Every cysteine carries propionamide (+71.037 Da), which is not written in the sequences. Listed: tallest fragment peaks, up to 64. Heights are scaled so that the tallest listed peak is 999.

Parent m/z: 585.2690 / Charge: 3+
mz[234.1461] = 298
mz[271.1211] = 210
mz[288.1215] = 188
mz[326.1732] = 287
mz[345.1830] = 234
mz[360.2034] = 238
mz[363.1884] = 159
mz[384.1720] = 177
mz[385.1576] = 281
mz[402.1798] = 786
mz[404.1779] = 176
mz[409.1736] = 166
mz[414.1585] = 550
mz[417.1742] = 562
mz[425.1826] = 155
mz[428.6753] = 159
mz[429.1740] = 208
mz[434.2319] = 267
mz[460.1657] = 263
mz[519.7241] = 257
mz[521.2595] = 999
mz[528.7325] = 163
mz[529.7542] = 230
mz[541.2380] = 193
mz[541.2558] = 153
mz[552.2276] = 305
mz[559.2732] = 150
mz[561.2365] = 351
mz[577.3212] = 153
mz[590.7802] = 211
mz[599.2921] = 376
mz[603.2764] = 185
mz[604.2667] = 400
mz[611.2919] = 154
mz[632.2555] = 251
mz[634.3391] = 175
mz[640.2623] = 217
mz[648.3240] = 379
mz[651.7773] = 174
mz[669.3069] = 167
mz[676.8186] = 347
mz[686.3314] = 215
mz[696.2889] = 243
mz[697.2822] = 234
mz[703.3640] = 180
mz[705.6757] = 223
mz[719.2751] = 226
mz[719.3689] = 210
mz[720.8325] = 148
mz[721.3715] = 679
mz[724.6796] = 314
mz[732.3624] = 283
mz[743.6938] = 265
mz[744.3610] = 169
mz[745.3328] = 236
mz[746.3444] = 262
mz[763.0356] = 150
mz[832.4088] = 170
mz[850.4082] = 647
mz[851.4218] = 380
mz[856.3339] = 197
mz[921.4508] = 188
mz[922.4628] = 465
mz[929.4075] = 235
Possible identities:
* TYHMYHAESISAESK, 99%
Molecular formula: C76H112N20O26S; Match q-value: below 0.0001
Ions assigned:
521.26  y_5
402.18  b_3
721.37  y_7
850.41  y_8
417.17  b_6^2
676.82  y_12^2
234.15  y_2
434.23  y_4
696.29  b_5
745.33  y_13^2
345.18  y_3-H2O
529.75  y_10^2
288.12  AES internal
921.45  y_9
703.36  y_7-H2O
384.17  b_3-H2O
634.34  y_6
651.78  b_11-H2O^2
832.41  y_8-H2O
363.19  y_3
611.29  y_11^2

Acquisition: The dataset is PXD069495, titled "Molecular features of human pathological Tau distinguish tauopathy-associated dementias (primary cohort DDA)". Taxonomy: Homo sapiens. Conditions of this sample: material: cerebral cortex; clinical group: Alzheimer disease; extract: sarkosyl-insoluble fraction. The protease here was trypsin. Recorded on timsTOF Pro.